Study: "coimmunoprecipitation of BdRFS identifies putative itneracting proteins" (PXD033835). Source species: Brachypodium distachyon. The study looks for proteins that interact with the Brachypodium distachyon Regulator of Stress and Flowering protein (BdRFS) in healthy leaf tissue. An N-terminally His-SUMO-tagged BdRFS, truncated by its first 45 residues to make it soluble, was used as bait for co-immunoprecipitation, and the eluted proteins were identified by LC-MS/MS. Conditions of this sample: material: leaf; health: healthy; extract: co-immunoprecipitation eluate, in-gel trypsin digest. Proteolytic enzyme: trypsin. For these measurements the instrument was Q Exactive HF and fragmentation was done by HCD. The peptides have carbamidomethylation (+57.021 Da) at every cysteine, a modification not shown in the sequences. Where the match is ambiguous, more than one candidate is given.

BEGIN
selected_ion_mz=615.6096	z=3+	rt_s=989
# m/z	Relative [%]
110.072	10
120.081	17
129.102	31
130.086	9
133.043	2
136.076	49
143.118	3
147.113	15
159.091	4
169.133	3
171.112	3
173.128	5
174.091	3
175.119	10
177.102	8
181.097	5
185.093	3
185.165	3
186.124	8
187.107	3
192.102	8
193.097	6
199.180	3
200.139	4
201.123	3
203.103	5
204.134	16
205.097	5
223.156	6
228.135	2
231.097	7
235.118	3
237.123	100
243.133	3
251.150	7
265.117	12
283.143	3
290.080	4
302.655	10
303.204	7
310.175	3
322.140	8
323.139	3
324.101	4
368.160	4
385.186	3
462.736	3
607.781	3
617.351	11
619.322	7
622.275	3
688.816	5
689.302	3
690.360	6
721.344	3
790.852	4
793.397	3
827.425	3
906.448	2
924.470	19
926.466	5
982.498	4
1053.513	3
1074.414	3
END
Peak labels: y1 = 147.113; y2 = 204.134; y3 = 303.204; y7 = 619.322; y8 = 690.360; y9 = 827.425; y10 = 924.470; y10^2+ = 462.736; y11 = 1053.513; y15^2+ = 790.852; b2 = 265.117; b3 = 322.140; y1-H2O = 129.102; y1-NH3 = 130.086; y2-H2O = 186.124; y2-NH3 = 187.107; a2 = 237.123; int GF-CO = 177.102; int GF = 205.097; int PH = 235.118; int CE = 290.080; int YC = 324.101; int YGF = 368.160; imm(H) = 110.072; imm(F) = 120.081; imm(C(cam)) = 133.043; imm(Y) = 136.076
Ranking:
1. TYGFYCEPHAGAGMVGK | 0.99
Elemental formula: C82H117N21O24S2; Theoretical neutral mass: 1843.8022 Da; Taxon: Brachypodium distachyon; Neutral mass: 1843.807 Da; Peptide ends: one end was not made by the enzyme